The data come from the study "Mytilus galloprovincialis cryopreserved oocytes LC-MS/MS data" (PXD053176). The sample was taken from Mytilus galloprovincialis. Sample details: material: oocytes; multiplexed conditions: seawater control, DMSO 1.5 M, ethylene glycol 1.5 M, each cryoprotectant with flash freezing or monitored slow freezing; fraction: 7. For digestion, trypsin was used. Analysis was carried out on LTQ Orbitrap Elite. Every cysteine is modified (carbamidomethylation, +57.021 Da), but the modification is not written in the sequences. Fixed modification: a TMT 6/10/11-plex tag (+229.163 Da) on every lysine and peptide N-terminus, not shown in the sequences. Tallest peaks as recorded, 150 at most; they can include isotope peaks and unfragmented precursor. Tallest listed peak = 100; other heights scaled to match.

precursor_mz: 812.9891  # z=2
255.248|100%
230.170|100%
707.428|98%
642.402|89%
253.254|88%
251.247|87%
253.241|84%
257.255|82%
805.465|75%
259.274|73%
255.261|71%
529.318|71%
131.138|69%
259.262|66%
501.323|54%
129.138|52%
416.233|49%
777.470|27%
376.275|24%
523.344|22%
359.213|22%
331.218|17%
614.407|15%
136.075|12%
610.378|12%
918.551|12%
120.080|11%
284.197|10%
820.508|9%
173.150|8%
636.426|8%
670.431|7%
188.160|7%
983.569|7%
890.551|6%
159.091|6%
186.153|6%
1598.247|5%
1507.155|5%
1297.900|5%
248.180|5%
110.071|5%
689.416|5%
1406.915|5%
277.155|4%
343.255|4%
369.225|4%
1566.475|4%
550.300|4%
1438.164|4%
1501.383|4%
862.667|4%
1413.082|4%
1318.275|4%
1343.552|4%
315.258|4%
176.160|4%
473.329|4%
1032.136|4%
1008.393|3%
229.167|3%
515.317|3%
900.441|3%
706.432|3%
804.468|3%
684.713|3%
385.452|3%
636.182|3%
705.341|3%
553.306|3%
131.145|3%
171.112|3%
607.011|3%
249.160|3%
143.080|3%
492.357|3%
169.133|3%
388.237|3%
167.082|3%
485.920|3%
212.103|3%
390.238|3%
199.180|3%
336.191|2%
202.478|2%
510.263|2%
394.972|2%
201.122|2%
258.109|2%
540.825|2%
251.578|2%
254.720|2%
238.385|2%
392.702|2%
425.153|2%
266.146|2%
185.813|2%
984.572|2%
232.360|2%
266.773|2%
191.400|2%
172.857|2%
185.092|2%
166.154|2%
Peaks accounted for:
imm. F 120.080
reporter ion 129.138
reporter ion 131.138
reporter ion 131.145
imm. Y 136.075
tag ion 230.170
int(GIL) 284.197
a1 331.218
b1 359.213
y1 376.275
a2 388.237
int(ILY) 390.238
b2 416.233
a3 501.323
y2 523.344
b3 529.318
y3 610.378
a4 614.407
b4 642.402
y4-H2O 689.416
y4 707.428
a5 777.470
precursor-NH3²⁺ 804.468
b5 805.465
y5 820.508
a6 890.551
b6 918.551
y6 983.569
y6+i 984.572
Sequence: EGILYIPSFK (0.99)
Modifications: only the fixed ones; Monoisotopic mass: 1623.9642 Da; Intensity explained: 50%; Bonds covered: 9 of 9; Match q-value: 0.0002; Protein: Uncharacterized protein (MGAL_10B036451, A0A8B6GCT4); Position in protein: 803-812; Neutral mass: 1623.964 Da